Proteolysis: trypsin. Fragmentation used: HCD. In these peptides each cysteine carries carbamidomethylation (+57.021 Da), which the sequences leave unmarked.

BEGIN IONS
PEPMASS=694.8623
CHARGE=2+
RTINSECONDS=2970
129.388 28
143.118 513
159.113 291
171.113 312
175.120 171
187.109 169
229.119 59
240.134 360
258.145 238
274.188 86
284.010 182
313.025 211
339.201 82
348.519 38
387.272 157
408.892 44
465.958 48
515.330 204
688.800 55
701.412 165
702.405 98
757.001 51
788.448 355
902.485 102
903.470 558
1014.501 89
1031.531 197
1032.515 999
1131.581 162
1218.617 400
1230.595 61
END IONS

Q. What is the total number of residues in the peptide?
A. 12 residues.

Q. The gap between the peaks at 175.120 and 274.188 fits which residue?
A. Between the peaks lies a gap of 99.068, matching valine (V), for which the residue mass is 99.068.

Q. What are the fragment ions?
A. y1 175.120 | y2 274.188 | y3 387.272 | y4 515.330 | y5 701.412 | y6 788.448 | y7 903.470 | y8 1032.515 | y9 1131.581 | y10 1218.617 | b2 171.113 | b3 258.145 | y8-H2O 1014.501 | b3-H2O 240.134 | b4-H2O 339.201 | a2 143.118 | internal-SV-CO 159.113 | internal-SV 187.109 | internal-VE 229.119

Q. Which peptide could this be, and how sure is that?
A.
- GISVEN(+0.98)SWQIVR (confidence 99%)